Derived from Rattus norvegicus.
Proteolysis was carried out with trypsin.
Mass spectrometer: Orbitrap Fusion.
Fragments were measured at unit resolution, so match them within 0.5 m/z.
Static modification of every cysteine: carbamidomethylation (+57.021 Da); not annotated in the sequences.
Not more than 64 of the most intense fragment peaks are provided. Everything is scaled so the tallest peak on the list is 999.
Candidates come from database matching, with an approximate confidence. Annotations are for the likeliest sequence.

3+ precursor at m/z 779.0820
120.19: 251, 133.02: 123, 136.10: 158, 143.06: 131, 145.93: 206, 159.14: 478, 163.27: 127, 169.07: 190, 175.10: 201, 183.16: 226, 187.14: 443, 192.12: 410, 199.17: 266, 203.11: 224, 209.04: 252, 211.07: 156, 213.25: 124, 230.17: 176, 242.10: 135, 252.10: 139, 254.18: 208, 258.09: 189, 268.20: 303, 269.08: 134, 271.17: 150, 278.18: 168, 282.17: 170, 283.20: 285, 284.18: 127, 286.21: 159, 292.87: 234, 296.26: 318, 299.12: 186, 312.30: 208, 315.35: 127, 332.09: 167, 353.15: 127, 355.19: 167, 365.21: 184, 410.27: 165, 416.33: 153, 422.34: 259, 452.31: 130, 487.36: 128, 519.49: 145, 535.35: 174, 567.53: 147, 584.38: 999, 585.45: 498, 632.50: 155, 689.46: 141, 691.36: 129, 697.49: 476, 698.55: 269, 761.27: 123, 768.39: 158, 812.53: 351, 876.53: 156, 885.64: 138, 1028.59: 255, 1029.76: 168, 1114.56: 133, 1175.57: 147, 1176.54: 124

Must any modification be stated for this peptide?
Negative.

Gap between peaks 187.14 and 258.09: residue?
The difference is 70.95, which corresponds to alanine (A), residue mass 71.04.

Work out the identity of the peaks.
immonium F at 120.19, a2 at 159.14, b2-18 at 169.07, y1 at 175.10, b2 at 187.14, a3 at 230.17, b3 at 258.09, y2-17 at 286.21, y5^2 at 292.87, b4 at 355.19, y3 at 416.33, y4 at 487.36, y5 at 584.38, y5 13C at 585.45, y6 at 697.49, y6 13C at 698.55, y7 at 812.53, b18^2 at 876.53, y9 at 1028.59, y9 13C at 1029.76, y10 at 1175.57, y10 13C at 1176.54

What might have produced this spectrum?
DAAPLGPPGIGLTFSEDIPALQR
Conf.: very strong, 99%